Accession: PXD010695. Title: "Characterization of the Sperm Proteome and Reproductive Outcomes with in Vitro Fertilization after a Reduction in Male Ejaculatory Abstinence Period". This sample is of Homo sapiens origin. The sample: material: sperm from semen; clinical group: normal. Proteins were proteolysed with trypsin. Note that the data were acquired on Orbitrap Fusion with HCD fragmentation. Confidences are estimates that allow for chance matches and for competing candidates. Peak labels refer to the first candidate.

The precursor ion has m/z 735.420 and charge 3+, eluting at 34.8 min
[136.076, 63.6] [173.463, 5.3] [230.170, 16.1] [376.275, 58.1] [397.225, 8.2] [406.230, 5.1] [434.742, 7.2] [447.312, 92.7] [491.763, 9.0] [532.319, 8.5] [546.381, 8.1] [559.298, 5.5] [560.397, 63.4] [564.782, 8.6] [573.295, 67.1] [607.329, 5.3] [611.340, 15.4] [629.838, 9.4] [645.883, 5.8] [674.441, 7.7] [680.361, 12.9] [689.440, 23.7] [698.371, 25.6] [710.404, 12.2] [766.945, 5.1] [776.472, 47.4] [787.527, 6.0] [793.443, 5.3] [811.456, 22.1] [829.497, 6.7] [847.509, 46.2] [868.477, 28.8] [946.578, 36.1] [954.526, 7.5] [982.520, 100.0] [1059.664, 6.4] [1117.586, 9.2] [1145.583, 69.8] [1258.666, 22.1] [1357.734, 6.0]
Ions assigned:
  136.076 imm Y
  230.170 cleaved tag
  376.275 y1
  447.312 y2
  560.397 y3
  611.340 b3
  680.361 b4-H2O
  689.440 y4
  698.371 b4
  776.472 y5
  793.443 b5-H2O
  811.456 b5
  829.497 y6-H2O
  847.509 y6
  868.477 b6
  946.578 y7
  954.526 a7
  982.520 b7
  1059.664 y8
  1117.586 a8
  1145.583 b8
  1258.666 b9
  1357.734 b10
First choice: (+229.16)-AFYSLGNYIVASEIAK(+229.16)
Confidence: high, 99%
Modified residues: a TMT 6/10/11-plex tag on the N-terminus and a TMT 6/10/11-plex tag on K16 | Monoisotopic mass: 2203.2295 Da | Intensity explained: 81% | Cleavages seen: 13 of 15 | From protein: UMP-CMP kinase 2, mitochondrial (CMPK2, Q5EBM0) | Location: 305-320 | Taxon: Homo sapiens | Measured neutral mass: 2203.238 Da | Stretches of unproven order: A1-Y3